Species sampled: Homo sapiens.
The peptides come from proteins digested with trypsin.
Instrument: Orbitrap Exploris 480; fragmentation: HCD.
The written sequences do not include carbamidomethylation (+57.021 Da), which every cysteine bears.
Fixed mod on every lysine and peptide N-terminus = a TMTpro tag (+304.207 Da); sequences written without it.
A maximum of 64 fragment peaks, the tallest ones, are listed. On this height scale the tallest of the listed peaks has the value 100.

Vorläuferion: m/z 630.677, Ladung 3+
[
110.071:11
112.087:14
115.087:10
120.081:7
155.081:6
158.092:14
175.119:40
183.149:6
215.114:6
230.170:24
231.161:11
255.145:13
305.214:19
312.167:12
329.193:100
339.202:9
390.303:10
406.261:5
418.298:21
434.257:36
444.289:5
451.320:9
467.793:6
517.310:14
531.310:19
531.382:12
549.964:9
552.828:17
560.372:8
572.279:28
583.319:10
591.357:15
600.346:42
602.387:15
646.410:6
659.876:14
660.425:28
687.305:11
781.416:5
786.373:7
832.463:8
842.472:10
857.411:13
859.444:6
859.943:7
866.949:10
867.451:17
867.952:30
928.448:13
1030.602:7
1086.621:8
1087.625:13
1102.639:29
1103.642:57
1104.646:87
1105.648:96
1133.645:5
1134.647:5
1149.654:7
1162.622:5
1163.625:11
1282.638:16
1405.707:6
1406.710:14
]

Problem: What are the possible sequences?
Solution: RFPGSLAAVDQDGPR
P(correct): 99%

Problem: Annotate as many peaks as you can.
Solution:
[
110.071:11 ?
112.087:14 immonium R-NH3
115.087:10 ?
120.081:7 immonium F
155.081:6 int. PG
158.092:14 y1-NH3
175.119:40 y1
183.149:6 ?
215.114:6 ?
230.170:24 ?
231.161:11 b1++
255.145:13 y2-NH3
305.214:19 tag ion
312.167:12 y3-NH3
329.193:100 y3
339.202:9 ?
390.303:10 ?
406.261:5 ?
418.298:21 ?
434.257:36 ?
444.289:5 ?
451.320:9 ?
467.793:6 ?
517.310:14 b7++
531.310:19 ?
531.382:12 ?
549.964:9 ?
552.828:17 b8++
560.372:8 ?
572.279:28 y5
583.319:10 ?
591.357:15 b2-NH3
600.346:42 ?
602.387:15 ?
646.410:6 ?
659.876:14 b10++
660.425:28 ?
687.305:11 y6
781.416:5 b12++
786.373:7 y7
832.463:8 b5-NH3
842.472:10 ?
857.411:13 y8
859.444:6 ?
859.943:7 ?
866.949:10 ?
867.451:17 ?
867.952:30 ?
928.448:13 y9
1030.602:7 ?
1086.621:8 ?
1087.625:13 b8-NH3
1102.639:29 ?
1103.642:57 ?
1104.646:87 b8
1105.648:96 b8 isotope
1133.645:5 ?
1134.647:5 ?
1149.654:7 ?
1162.622:5 ?
1163.625:11 ?
1282.638:16 y13
1405.707:6 ?
1406.710:14 ?
]

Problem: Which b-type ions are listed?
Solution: b1, b7, b8, b10 and b12.

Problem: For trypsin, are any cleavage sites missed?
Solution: The enzyme failed to cut after R1, giving a count of 1.